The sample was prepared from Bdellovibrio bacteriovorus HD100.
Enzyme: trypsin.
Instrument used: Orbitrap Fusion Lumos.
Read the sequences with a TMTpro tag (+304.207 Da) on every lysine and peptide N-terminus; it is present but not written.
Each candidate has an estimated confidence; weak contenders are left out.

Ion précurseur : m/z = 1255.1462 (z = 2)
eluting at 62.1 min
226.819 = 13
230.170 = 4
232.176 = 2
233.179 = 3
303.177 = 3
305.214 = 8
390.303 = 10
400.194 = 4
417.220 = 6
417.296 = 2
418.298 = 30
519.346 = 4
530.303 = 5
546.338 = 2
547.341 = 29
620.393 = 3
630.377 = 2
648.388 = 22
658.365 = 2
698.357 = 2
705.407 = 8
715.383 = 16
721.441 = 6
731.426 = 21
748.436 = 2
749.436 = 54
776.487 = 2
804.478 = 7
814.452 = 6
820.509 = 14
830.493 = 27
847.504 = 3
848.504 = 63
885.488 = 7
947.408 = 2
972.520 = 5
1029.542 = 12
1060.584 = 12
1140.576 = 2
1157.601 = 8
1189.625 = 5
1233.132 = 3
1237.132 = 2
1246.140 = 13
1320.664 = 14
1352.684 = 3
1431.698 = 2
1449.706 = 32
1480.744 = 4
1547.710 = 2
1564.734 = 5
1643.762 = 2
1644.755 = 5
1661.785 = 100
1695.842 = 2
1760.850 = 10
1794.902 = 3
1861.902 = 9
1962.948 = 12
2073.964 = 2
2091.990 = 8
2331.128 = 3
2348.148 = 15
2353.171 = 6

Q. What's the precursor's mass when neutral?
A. Neutral mass = 2 × (m/z − 1.00728) = 2508.278 Da.

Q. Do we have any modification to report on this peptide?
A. Modifications to report: none.

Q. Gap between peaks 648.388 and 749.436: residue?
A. The gap equals 101.048 and corresponds to threonine (T), which has a residue mass of 101.048.

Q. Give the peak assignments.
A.
303.177 y2
417.220 y3
530.303 y4
658.365 y5
715.383 y6
814.452 y7
885.488 y8
972.520 y9
1029.542 y10
1157.601 y11
1320.664 y12
1449.706 y13
1564.734 y14
1661.785 y15
1760.850 y16
1861.902 y17
1962.948 y18
2091.990 y19
418.298 b1
547.341 b2
648.388 b3
749.436 b4
848.504 b5
1060.584 b7
1189.625 b8
1352.684 b9
1480.744 b10
1695.842 b13
1794.902 b14
400.194 y3-NH3
698.357 y6-NH3
1140.576 y11-NH3
1431.698 y13-H2O
1547.710 y14-NH3
1643.762 y15-H2O
1644.755 y15-NH3
2073.964 y19-H2O
630.377 b3-H2O
731.426 b4-H2O
830.493 b5-H2O
390.303 a1
519.346 a2
620.393 a3
721.441 a4
820.509 a5
1246.140 p-H2O(2+)
305.214 whole tag

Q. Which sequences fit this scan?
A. LETTVPDEYQGSAVGQINQR, probability 0.99